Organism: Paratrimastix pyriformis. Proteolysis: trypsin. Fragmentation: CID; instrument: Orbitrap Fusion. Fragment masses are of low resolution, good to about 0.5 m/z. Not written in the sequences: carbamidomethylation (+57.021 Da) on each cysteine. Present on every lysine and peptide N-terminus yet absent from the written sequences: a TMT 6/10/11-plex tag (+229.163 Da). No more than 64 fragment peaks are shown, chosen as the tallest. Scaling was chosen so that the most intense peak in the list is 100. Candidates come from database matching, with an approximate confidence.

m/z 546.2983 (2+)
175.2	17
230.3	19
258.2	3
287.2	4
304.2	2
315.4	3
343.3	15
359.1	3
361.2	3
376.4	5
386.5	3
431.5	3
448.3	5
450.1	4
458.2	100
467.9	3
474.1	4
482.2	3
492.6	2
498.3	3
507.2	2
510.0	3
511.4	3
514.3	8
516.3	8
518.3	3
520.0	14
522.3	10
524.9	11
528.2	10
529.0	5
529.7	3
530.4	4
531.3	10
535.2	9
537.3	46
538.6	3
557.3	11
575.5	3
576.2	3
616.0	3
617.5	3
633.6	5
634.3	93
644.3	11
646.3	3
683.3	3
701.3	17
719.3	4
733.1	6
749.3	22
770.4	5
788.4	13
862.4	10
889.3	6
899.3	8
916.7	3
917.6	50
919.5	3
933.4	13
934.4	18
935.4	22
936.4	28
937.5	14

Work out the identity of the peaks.
y1	175.2
y2-NH3	287.2
y2	304.2
a1	315.4
b1	343.3
y4	448.3
b2	458.2
y5-NH3	518.3
y5	535.2
p-H2O++	537.3
b3	557.3
y6	634.3
b4	644.3
b5	701.3
y7	749.3
b6-H2O	770.4
b6	788.4
b7	917.6

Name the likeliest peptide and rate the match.
LDVSGSER
Reliability: secure
Runners-up: nothing close

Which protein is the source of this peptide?
Leucine-rich repeat-containing protein 16 (PAPYR_6474, A0ABQ8UF81), residues 524 to 531.